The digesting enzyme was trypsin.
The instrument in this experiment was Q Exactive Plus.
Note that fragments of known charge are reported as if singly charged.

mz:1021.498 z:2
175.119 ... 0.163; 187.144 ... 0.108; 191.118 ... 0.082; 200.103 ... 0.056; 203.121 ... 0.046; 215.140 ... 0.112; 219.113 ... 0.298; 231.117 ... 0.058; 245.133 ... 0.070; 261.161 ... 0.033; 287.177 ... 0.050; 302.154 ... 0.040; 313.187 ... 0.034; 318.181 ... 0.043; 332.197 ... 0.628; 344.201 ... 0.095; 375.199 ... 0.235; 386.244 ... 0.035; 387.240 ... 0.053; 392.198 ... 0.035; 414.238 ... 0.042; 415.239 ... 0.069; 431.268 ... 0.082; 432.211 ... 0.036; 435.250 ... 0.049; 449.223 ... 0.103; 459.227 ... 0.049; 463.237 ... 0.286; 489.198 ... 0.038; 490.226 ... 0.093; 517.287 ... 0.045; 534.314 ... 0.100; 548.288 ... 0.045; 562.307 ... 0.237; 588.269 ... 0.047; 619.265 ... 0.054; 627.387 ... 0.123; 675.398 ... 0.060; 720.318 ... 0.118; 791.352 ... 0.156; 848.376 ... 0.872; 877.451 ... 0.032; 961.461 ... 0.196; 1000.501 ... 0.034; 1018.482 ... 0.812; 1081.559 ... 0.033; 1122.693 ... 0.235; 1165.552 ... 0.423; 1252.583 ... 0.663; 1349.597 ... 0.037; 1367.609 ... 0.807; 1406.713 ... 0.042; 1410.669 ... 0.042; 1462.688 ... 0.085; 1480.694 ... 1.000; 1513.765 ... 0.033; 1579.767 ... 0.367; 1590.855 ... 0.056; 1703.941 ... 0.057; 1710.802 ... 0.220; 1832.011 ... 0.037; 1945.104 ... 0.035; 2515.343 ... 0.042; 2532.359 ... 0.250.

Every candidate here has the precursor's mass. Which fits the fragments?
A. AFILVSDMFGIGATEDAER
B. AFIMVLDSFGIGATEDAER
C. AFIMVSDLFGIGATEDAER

B
Compare the matched b and y ions: 15 for A, 21 for B and 19 for C.

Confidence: confident, 99%
Explained peaks: y14 = 1480.69; y8 = 848.38; y10 = 1018.48; y13 = 1367.61; y12 = 1252.58; b3 = 332.20; y11 = 1165.55; y15 = 1579.77; b2 = 219.11; b4 = 463.24; b5 = 562.31; y3 = 375.20; y16 = 1710.80; y9 = 961.46; y1 = 175.12; y7 = 791.35; y6 = 720.32; a5 = 534.31; internal IMV = 344.20; y4 = 490.23; y14-18 = 1462.69; a2 = 191.12; internal IM = 245.13; b6 = 675.40; internal MV = 231.12; y5 = 619.27; internal MVLD = 459.23; internal MV-28 = 203.12; internal FGI = 318.18; y13-18 = 1349.60; internal FIM = 392.20; internal FI = 261.16; b8 = 877.45